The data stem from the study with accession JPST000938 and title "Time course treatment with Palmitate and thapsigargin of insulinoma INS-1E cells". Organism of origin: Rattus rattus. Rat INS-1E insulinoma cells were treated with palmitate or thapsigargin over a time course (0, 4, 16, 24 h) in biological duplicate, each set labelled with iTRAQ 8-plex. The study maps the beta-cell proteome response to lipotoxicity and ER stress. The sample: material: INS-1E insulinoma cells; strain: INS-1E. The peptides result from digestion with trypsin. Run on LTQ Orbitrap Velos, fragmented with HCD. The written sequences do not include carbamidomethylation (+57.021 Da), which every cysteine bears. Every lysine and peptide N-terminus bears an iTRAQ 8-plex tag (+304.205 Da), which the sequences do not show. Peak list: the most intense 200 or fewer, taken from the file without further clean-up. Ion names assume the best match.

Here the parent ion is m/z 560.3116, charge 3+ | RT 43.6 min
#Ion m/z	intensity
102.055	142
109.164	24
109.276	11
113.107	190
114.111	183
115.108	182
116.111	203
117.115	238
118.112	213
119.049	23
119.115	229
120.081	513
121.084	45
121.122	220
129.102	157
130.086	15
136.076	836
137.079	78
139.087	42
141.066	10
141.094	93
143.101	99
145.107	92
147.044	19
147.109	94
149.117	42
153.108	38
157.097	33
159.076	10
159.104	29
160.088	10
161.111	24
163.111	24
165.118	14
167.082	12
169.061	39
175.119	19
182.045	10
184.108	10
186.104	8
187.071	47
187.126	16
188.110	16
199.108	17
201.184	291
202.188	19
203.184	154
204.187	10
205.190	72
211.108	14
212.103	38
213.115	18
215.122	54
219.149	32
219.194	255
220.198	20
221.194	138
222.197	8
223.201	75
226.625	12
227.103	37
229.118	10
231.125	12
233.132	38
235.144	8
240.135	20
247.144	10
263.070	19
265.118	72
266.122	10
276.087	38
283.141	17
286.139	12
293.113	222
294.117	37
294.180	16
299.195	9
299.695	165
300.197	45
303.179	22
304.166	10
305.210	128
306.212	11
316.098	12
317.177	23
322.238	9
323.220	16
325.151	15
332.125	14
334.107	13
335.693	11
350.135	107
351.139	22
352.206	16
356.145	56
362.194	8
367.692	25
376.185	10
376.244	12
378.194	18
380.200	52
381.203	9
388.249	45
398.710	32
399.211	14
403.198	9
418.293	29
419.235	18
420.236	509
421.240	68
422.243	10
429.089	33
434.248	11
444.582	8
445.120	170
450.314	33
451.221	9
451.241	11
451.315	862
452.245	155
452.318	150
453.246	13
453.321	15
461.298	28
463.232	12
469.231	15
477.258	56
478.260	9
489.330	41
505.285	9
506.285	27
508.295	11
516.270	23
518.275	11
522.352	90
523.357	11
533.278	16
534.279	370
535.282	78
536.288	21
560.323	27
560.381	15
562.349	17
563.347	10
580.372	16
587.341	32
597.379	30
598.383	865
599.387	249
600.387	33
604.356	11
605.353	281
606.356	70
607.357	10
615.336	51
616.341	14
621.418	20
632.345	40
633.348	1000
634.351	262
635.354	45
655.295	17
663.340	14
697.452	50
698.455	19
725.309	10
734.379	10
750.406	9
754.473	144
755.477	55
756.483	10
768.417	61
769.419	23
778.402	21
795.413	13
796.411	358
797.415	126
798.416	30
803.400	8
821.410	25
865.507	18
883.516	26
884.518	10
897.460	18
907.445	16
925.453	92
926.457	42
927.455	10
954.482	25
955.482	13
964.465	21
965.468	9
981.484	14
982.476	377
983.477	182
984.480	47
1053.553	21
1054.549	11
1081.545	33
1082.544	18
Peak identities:
- 451.32: y1 +K
- 598.38: y2 +F
- 299.70: y2(2+)
- 697.45: y3 +V
- 754.47: y4 +G
- 883.52: y5 +E
- 420.24: b1 +N[Deamidated]
- 477.26: b2 +G
- 534.28: b3 +G
- 633.35: b4 +V
- 796.41: b5 +Y
- 925.45: b6 +E
- 982.48: b7 +G
- 1081.55: b8 +V
- 580.37: y2-H2O
- 865.51: y5-H2O
- 516.27: b3-H2O
- 615.34: b4-H2O
- 778.40: b5-H2O
- 907.45: b6-H2O
- 964.47: b7-H2O
- 506.29: a3
- 605.35: a4
- 768.42: a5
- 897.46: a6
- 954.48: a7
- 1053.55: a8
- 129.10: int GV-CO
- 157.10: int GV
- 159.08: int EG-CO
- 169.06: int EG-H2O
- 187.07: int EG
- 219.15: int VF-CO
- 247.14: int VF
- 265.12: int YE-CO
- 286.14: int EGV
- 293.11: int YE
- 304.17: int GVF
- 332.13: int YEG-H2O
- 350.14: int YEG
- 102.06: immonium E
- 136.08: immonium Y
- 305.21: tag ion
- 113.11: reporter ion
- 114.11: reporter ion
- 115.11: reporter ion
- 116.11: reporter ion
- 117.12: reporter ion
- 118.11: reporter ion
- 119.12: reporter ion
- 121.12: reporter ion
- 137.08: immonium Y iso1
- 266.12: int YE-CO iso1
- 294.12: int YE iso1
- 300.20: y2(2+) iso1
- 306.21: tag ion iso1
- 351.14: int YEG iso1
- 421.24: b1 iso1
- 422.24: b1 iso2
- 452.32: y1 iso1
- 453.32: y1 iso2
- 478.26: b2 iso1
- 535.28: b3 iso1
- 536.29: b3 iso2
- 599.39: y2 iso1
- 600.39: y2 iso2
- 606.36: a4 iso1
- 607.36: a4 iso2
- 616.34: b4-H2O iso1
- 634.35: b4 iso1
- 635.35: b4 iso2
- 698.46: y3 iso1
- 755.48: y4 iso1
- 756.48: y4 iso2
- 769.42: a5 iso1
- 797.42: b5 iso1
- 798.42: b5 iso2
- 884.52: y5 iso1
- 926.46: b6 iso1
- 927.46: b6 iso2
- 955.48: a7 iso1
- 965.47: b7-H2O iso1
- 983.48: b7 iso1
- 984.48: b7 iso2
- 1054.55: a8 iso1
- 1082.54: b8 iso1
Best match: N[Deamidated]GGVYEGVFK, 0.99
PTMs: deamidation on N1; Molecular formula: C63[13C]14H119N17[15N]2O22; Monoisotopic mass: 1677.9187 Da; Matched intensity: 72%; Measured neutral mass: 1677.913 Da; Order taken from the database: none